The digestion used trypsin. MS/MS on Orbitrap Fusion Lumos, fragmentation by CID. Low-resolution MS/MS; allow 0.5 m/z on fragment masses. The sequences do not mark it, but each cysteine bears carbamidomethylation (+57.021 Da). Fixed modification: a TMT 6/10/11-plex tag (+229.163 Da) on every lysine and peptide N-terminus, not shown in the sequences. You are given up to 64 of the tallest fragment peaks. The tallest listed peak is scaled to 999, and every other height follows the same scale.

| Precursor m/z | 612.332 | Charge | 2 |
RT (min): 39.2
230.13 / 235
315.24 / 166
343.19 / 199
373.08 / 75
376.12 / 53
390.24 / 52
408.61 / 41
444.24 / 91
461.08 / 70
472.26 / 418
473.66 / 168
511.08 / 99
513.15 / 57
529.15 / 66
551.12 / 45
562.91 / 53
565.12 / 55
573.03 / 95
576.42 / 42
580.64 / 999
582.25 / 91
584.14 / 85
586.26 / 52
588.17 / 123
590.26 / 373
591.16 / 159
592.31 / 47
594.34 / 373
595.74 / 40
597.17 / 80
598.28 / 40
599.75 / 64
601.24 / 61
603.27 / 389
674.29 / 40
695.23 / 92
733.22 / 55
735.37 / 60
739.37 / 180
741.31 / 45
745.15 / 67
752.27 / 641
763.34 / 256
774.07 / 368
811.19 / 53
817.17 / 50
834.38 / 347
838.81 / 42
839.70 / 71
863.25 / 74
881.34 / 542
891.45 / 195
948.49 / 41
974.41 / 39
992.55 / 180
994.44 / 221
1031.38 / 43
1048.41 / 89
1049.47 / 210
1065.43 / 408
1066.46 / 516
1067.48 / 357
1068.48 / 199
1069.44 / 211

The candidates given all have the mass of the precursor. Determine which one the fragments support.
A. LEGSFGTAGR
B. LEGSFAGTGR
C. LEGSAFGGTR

B, LEGSFAGTGR. Looking at matched b and y ions, we get 10 for A, 13 for B and 11 for C.

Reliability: 99%
Fragment ions:
315.24  a1
343.19  b1
373.08  y4-NH3
390.24  y4
444.24  a2
472.26  b2
529.15  b3
603.27  parent-H2O^2
695.23  y7
752.27  y8
763.34  b5
834.38  b6
863.25  y9-H2O
881.34  y9
891.45  b7
974.41  b8-H2O
992.55  b8
1031.38  b9-H2O
1049.47  b9